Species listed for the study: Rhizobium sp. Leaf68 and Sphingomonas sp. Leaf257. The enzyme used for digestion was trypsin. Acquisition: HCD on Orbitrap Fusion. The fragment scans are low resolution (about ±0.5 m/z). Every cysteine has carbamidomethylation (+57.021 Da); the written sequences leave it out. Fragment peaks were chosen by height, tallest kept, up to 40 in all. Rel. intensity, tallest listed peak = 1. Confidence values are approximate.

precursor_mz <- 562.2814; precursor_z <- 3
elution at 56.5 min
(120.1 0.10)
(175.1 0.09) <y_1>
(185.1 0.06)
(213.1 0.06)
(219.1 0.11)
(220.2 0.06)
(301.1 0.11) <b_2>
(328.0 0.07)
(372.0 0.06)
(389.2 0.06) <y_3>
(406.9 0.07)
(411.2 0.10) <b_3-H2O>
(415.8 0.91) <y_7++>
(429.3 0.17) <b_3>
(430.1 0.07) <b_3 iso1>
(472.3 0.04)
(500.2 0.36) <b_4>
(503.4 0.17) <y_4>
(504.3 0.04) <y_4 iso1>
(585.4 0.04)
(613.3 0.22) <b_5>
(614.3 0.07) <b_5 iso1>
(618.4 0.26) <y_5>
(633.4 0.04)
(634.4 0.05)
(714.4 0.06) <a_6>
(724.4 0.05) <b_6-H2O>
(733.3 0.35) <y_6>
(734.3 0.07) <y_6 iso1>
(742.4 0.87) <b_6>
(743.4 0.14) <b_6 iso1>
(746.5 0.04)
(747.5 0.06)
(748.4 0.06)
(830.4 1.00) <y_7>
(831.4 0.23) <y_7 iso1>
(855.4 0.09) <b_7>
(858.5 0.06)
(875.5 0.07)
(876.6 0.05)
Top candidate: HYQALEIPDDNTLR
Match confidence: 0.99
PTMs: none | Molecular formula: C73H113N21O25 | Precursor error: +0.4 ppm | Bonds covered: 11 of 13 | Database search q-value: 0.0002 | Neutral mass: 1683.822 Da